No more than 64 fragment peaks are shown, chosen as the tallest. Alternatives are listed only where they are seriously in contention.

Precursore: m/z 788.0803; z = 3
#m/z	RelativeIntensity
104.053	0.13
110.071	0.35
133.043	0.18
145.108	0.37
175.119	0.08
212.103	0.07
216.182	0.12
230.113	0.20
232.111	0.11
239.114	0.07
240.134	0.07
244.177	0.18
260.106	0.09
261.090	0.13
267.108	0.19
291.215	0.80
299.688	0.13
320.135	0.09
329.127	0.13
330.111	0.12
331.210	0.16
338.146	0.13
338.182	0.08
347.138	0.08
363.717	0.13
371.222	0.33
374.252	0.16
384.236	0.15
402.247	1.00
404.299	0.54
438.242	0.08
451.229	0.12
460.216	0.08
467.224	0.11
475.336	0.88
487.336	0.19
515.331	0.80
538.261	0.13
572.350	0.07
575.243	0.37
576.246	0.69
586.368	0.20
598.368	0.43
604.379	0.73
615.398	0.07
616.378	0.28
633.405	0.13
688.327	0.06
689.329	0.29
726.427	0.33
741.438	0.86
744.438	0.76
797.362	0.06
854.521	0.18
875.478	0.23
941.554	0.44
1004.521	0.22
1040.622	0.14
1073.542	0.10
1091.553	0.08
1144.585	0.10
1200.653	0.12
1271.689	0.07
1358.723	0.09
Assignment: [iTRAQ4plex]-VSALTQMESAC[Carbamidomethyl]VSIHEALK[iTRAQ4plex]
Probability correct: 0.99
Not ruled out: none
Modified residues: an iTRAQ 4-plex tag on the N-terminus, carbamidomethylation on C11 and an iTRAQ 4-plex tag on K19
Molecular formula: C95[13C]6H172N26[15N]2O32S2
Theoretical neutral mass: 2361.2276 Da
Species: Mus musculus
Neutral mass: 2361.219 Da
Labelled peaks: 104.053 [immonium M], 110.071 [immonium H], 133.043 [immonium C(cam)], 145.108 [intact tag], 212.103 [TQ-18 internal], 216.182 [a1], 230.113 [TQ internal], 232.111 [QM-28 internal], 239.114 [HE-28 internal], 244.177 [b1], 260.106 [QM internal], 261.090 [ME internal], 267.108 [HE internal], 291.215 [y1], 320.135 [HEA-18 internal], 329.127 [C[Carbamidomethyl]VS-18 internal], 331.210 [b2], 338.146 [HEA internal], 338.182 [SIH internal], 347.138 [C[Carbamidomethyl]VS internal], 371.222 [y5^2], 374.252 [a3], 384.236 [b3-18], 402.247 [b3], 404.299 [y2], 451.229 [IHEA internal], 467.224 [SIHE internal], 475.336 [y3], 487.336 [a4], 515.331 [b4], 586.368 [y4-18], 598.368 [b5-18], 604.379 [y4], 616.378 [b5], 726.427 [b6-18], 741.438 [y5], 744.438 [b6], 854.521 [y6], 875.478 [b7], 941.554 [y7], 1004.521 [b8], 1040.622 [y8], 1073.542 [b9-18], 1091.553 [b9], 1144.585 [b10-18], 1200.653 [y9], 1271.689 [y10], 1358.723 [y11]

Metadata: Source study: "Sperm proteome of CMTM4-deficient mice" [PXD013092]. Biological source: Mus musculus. Recorded for this sample: material: sperm; itraq mix: Cmtm4 knockout and wild type. Protease for the digest: trypsin. Data were collected on Q Exactive.